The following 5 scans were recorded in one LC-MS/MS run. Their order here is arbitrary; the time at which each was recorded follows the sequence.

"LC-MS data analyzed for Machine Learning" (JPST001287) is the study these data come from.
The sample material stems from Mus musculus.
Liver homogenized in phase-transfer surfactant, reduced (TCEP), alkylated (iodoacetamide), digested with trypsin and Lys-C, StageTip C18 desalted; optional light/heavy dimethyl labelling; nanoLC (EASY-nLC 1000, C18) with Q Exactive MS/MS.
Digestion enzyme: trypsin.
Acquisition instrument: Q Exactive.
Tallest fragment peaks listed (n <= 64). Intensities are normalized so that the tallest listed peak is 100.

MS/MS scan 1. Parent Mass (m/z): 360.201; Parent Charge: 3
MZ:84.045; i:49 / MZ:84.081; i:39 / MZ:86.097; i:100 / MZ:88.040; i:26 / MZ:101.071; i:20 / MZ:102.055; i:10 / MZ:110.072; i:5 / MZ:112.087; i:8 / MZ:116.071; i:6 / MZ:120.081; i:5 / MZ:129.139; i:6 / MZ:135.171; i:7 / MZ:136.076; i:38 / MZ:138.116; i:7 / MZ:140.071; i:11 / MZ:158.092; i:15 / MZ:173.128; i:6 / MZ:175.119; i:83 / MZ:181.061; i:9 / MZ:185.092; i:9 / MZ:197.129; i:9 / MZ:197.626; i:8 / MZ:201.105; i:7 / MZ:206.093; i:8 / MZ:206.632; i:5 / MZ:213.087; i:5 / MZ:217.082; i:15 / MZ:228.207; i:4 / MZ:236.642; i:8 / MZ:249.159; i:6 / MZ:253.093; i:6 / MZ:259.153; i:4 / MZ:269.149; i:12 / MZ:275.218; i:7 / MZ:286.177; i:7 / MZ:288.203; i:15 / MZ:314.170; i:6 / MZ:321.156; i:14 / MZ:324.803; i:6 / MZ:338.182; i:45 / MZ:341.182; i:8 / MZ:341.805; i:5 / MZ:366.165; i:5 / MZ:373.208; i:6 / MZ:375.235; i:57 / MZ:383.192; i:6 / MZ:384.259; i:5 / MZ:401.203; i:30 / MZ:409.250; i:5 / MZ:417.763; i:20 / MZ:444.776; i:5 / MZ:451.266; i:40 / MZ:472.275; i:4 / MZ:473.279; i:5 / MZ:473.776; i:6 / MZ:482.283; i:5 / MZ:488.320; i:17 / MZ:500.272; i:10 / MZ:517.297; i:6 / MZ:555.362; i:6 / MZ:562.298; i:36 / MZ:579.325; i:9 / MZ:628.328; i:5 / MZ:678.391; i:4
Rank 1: DEK(me2)VQLYR, 90%
Marked peaks:
y1: 175.119
y2: 338.182
y3: 451.266
y4: 579.325
y5: 678.391
y6^2: 417.763
y7^2: 482.283
b3: 401.203
b3^2: 201.105
b4: 500.272
b5: 628.328
y1-NH3: 158.092
y2-NH3: 321.156
y4-NH3: 562.298
y6-NH3^2: 409.250
y7-H2O^2: 473.279
y7-NH3^2: 473.776
b3-H2O: 383.192
a1: 88.040
a2: 217.082
a3: 373.208
a4: 472.275
int EK(me2): 286.177
int K(me2)VQ: 384.259
imm(E-H2O): 84.045
imm(L/I): 86.097
imm(Q): 101.071
imm(E): 102.055
imm(R-NH3): 112.087
imm(Y): 136.076
RT (min): 12.6

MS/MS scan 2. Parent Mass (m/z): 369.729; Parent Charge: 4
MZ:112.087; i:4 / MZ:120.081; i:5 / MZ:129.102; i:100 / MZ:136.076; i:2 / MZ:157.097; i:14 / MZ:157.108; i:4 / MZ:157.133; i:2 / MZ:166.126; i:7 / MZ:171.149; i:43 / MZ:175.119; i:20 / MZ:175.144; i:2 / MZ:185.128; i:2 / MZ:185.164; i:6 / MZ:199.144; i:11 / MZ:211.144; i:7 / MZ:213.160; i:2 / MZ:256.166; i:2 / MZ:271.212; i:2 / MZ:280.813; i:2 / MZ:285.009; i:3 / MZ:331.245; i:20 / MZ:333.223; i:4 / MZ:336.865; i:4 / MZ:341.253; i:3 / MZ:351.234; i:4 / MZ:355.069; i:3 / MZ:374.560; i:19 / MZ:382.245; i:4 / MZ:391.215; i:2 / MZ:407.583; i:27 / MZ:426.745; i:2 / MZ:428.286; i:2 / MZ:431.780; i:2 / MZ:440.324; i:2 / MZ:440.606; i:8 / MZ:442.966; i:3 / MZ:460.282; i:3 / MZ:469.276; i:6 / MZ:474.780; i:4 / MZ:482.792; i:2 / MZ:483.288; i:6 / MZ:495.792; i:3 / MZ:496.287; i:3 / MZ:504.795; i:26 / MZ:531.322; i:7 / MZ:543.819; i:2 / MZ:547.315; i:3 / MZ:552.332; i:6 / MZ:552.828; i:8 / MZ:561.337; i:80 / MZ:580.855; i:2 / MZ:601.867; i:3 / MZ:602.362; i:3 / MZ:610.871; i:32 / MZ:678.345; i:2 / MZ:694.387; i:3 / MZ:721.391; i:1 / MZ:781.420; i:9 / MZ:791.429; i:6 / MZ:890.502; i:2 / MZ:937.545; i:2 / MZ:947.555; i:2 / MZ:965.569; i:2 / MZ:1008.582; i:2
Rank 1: GVVVLAK(me2)SFSEK(me2)R, 90%
Marked peaks:
y1: 175.119
y2: 331.245
y2^2: 166.126
y4: 547.315
y5: 694.387
y6: 781.420
y6^2: 391.215
y7: 937.545
y7^2: 469.276
y8: 1008.582
y8^2: 504.795
y8^3: 336.865
y9^2: 561.337
y9^3: 374.560
y10^2: 610.871
y10^3: 407.583
y11^3: 440.606
b2: 157.097
b3: 256.166
y1-H2O: 157.108
y8-H2O^2: 495.792
y8-NH3^2: 496.287
y9-H2O^2: 552.332
y9-NH3^2: 552.828
y10-H2O^2: 601.867
y10-NH3^2: 602.362
a2: 129.102
int LA-CO: 157.133
int VV-CO: 171.149
int LA: 185.128
int VL-CO: 185.164
int VV: 199.144
int VL: 213.160
int LAK(me2): 341.253
int LAK(me2)S: 428.286
int VLAK(me2): 440.324
imm(R-NH3): 112.087
imm(F): 120.081
RT (min): 16.3

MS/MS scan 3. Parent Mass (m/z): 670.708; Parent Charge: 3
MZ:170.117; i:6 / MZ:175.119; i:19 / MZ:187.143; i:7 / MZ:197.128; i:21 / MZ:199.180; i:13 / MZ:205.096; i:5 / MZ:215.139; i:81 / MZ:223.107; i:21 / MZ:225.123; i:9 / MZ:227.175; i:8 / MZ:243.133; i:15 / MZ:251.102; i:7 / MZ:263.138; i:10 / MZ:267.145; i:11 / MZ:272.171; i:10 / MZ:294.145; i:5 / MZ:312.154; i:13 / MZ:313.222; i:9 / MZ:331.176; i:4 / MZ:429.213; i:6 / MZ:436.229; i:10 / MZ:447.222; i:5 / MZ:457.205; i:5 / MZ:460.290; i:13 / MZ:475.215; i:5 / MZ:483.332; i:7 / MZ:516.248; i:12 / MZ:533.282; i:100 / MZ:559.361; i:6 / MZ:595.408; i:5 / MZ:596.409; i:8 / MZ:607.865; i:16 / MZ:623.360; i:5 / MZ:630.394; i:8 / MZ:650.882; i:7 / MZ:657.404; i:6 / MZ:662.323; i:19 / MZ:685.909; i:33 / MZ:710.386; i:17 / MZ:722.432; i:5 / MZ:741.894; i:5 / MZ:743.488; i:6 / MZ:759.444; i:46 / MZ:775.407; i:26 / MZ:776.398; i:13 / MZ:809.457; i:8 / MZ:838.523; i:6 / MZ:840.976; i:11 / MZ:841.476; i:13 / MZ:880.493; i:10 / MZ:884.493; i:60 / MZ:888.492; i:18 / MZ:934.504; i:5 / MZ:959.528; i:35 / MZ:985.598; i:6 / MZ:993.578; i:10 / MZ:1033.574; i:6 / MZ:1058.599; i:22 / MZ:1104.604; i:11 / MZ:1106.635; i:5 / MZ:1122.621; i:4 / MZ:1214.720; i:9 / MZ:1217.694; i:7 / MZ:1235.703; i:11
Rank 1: EISYFGVK(me2)VAIIEPGGFR, 90%
Marked peaks:
y1: 175.119
y4: 436.229
y5: 533.282
y5^2: 267.145
y6: 662.323
y7: 775.407
y8: 888.492
y9: 959.528
y10: 1058.599
y11: 1214.720
y11^2: 607.865
y12^2: 657.404
y13^2: 685.909
y14^2: 759.444
y15^2: 840.976
y16^2: 884.493
b2: 243.133
b10: 1122.621
b11: 1235.703
b2-H2O: 225.123
b3-H2O: 312.154
b4-H2O: 475.215
b8-H2O: 934.504
b9-H2O: 1033.574
b10-H2O: 1104.604
b11-H2O: 1217.694
a2: 215.139
int II-CO: 199.180
int FG: 205.096
int SY-CO: 223.107
int II: 227.175
int SY: 251.102
int GVK(me2): 313.222
int FGVK(me2): 460.290
y15^2 iso1: 841.476
RT (min): 29.9

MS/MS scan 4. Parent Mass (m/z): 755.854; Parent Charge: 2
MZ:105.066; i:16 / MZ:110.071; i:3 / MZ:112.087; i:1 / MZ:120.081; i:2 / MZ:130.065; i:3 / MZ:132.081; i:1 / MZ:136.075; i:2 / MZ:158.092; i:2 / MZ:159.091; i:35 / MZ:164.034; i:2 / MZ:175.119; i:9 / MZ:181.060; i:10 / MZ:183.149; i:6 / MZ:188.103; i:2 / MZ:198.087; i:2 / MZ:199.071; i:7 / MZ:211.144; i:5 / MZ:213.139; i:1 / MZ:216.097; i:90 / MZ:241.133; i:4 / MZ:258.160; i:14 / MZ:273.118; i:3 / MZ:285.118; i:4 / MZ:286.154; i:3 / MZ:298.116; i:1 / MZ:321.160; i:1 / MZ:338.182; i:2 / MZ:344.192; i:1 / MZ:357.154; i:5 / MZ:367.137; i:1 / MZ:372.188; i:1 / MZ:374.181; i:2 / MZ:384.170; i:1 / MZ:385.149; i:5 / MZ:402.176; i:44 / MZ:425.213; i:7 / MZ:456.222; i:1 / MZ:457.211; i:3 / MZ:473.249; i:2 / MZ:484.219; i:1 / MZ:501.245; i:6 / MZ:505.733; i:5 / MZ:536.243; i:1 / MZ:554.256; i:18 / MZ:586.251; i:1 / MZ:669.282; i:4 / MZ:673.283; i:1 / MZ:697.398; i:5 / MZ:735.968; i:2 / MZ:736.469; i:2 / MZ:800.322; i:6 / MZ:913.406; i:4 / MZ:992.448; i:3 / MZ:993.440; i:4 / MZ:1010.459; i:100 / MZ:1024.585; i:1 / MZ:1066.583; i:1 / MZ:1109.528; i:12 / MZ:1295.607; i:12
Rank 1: SQWVPLMDESYR, 99%
Marked peaks:
y1: 175.119
y2: 338.182
y3: 425.213
y4: 554.256
y5: 669.282
y6: 800.322
y7: 913.406
y7^2: 457.211
y8: 1010.459
y8^2: 505.733
y9: 1109.528
y10: 1295.607
b2: 216.097
b3: 402.176
b4: 501.245
y1-NH3: 158.092
y4-H2O: 536.243
y8-H2O: 992.448
y8-NH3: 993.440
b2-H2O: 198.087
b2-NH3: 199.071
b3-NH3: 385.149
b4-NH3: 484.219
a2: 188.103
a3: 374.181
a4: 473.249
int PL-CO: 183.149
int PL: 211.144
int WV-CO: 258.160
int WV: 286.154
int PLMDE: 586.251
int PLMDES: 673.283
imm(R-NH3): 112.087
imm(Y): 136.075
imm(W): 159.091
RT (min): 25.6

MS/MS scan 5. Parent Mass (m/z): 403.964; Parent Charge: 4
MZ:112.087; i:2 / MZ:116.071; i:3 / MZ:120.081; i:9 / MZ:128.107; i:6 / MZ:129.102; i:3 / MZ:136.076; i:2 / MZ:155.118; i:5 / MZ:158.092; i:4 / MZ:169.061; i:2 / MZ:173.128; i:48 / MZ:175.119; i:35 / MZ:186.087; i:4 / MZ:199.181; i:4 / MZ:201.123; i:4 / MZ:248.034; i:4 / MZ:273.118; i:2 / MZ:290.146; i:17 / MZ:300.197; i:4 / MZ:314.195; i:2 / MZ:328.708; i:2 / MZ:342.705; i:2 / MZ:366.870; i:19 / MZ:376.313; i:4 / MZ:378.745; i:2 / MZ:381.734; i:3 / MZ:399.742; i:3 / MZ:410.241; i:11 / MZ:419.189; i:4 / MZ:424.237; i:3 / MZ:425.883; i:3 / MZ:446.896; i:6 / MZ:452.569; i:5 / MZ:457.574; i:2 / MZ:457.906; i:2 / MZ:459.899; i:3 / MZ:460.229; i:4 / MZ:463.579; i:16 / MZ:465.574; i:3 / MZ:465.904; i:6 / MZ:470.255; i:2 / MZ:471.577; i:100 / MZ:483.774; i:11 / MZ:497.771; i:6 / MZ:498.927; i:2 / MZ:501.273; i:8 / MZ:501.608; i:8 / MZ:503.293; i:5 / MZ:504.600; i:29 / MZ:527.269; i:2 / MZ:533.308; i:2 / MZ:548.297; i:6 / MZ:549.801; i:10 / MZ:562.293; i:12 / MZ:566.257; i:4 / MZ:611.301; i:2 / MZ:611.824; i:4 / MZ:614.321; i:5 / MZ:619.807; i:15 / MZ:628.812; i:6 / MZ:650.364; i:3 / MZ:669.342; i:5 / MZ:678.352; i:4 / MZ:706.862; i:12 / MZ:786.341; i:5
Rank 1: TVGQEK(me2)K(me2)GYFEDR, 90%
Marked peaks:
y1: 175.119
y2: 290.146
y3: 419.189
y4: 566.257
y6: 786.341
y8^2: 549.801
y8^3: 366.870
y9^2: 614.321
y10^2: 678.352
y10^3: 452.569
y11^2: 706.862
y11^3: 471.577
y12^3: 504.600
b2: 201.123
y1-NH3: 158.092
y2-NH3: 273.118
y10-H2O^2: 669.342
a2: 173.128
int GQ: 186.087
imm(R-NH3): 112.087
imm(F): 120.081
imm(Y): 136.076
RT (min): 10.2